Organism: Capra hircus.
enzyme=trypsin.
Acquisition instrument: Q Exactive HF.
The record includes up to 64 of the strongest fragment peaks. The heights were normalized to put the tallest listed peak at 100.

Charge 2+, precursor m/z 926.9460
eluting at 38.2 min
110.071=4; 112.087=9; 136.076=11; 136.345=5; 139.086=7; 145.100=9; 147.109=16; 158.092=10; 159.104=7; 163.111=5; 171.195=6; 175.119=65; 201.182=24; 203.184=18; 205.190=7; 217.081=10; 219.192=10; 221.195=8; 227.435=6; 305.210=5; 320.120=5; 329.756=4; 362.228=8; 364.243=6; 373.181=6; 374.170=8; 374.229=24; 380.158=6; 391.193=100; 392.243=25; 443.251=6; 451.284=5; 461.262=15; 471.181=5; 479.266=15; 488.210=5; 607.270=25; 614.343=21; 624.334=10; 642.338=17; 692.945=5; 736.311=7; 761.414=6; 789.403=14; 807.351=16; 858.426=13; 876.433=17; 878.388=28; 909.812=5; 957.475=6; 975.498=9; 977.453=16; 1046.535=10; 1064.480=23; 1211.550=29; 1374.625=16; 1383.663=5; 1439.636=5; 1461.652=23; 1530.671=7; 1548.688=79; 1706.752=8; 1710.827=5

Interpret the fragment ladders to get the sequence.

The precursor m/z of 926.9460 at charge 2+ translates to a neutral mass of 1851.877 Da.

y series | from C-terminus | start H2O + H+ (19.018):
y1 175.119: +156.101 = R
y3 391.193: +216.074 = possibly D + T, or E + S (order not shown)
y5 607.270: +216.077 = possibly D + T, or E + S (order not shown)
y6 736.311: +129.041 = E
y7 807.351: +71.040 = A
y8 878.388: +71.037 = A
y9 977.453: +99.065 = V
y10 1064.480: +87.027 = S
y11 1211.550: +147.070 = F
y12 1374.625: +163.075 = Y
y13 1461.652: +87.027 = S
Subtract the last y ion from the whole peptide (MH+): 391.23 = S with the terminal +304.21

We read the b series from the N-terminus, starting from a proton (1.007):
b1 392.243: +391.236 = S with the terminal +304.21
b3 642.338: +250.095 = possibly S + Y (order not shown)
b4 789.403: +147.065 = F
b5 876.433: +87.030 = S
b6 975.498: +99.065 = V
b7 1046.535: +71.037 = A

Combined: [iTRAQ8plex]-SSYFSVAAE[gap 216.077][gap 216.074]R. These steps give only the mass of each gap.

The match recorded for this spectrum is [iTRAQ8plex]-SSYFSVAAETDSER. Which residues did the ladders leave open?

Gap 216.077 -> TD (216.075)
Gap 216.074 -> SE (216.075)
Whole peptide: calculated 1851.879 Da, measured 1851.877.

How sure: near certain
Explained peaks: 112.087 is immonium R-NH3; 136.076 is immonium Y; 158.092 is y1-NH3; 175.119 is y1; 217.081 is int. TD; 305.210 is whole tag; 364.243 is a1; 373.181 is y3-H2O; 374.170 is y3-NH3; 391.193 is y3; 392.243 is b1; 451.284 is a2; 461.262 is b2-H2O; 488.210 is y4-H2O; 607.270 is y5; 614.343 is a3; 624.334 is b3-H2O; 642.338 is b3; 736.311 is y6; 761.414 is a4; 789.403 is b4; 807.351 is y7; 858.426 is b5-H2O; 876.433 is b5; 878.388 is y8; 975.498 is b6; 977.453 is y9; 1046.535 is b7; 1064.480 is y10; 1211.550 is y11; 1374.625 is y12; 1461.652 is y13